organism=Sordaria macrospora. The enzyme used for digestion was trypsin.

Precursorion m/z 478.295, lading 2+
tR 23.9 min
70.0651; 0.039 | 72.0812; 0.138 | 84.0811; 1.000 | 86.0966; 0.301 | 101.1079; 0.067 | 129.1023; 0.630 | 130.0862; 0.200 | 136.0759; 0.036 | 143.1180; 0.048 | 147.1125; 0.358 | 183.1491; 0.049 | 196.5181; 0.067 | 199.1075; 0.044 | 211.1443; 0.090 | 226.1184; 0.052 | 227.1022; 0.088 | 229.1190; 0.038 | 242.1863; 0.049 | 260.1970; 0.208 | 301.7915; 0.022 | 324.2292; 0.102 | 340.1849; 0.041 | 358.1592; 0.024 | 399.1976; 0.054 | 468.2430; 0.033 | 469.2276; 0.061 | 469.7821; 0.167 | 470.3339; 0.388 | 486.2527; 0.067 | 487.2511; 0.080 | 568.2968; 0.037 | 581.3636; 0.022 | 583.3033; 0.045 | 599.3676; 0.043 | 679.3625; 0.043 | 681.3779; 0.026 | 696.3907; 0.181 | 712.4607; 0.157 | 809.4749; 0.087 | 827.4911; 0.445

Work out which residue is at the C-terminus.
Lysine, i.e. K.

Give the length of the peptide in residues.
A total of 8 residues.

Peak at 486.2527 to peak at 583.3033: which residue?
The two peaks differ by 97.0506; this matches proline (P), residue mass 97.0528.

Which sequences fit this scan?
- KDLEPLLK (prob. 0.99)

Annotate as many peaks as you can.
84.0811 imm K-NH3
129.1023 y1-H2O
827.4911 y7
470.3339 y4
147.1125 y1
86.0966 imm L/I
260.1970 y2
130.0862 y1-NH3
696.3907 b6
469.7821 p-NH3++
712.4607 y6
324.2292 internal PLL
211.1443 internal PL
227.1022 b2-NH3
809.4749 b7
486.2527 b4
101.1079 a1
469.2276 b4-NH3
226.1184 b2-H2O
183.1491 internal PL-CO
242.1863 y2-H2O
583.3033 b5
599.3676 y5
679.3625 b6-NH3
340.1849 b3-NH3
70.0651 imm P
229.1190 internal DL
468.2430 b4-H2O
358.1592 internal DLE
581.3636 y5-H2O

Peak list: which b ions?
b4, b5, b6 and b7.

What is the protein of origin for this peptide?
Peptide hydrolase (SMACR_01126, A0A8S8ZU21), residues 103 to 110.

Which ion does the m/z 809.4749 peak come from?
m/z 809.4749 is due to b7, that is, the first 7 residues (KDLEPLL), charge 1+.

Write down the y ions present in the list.
y1, y2, y4, y5, y6 and y7.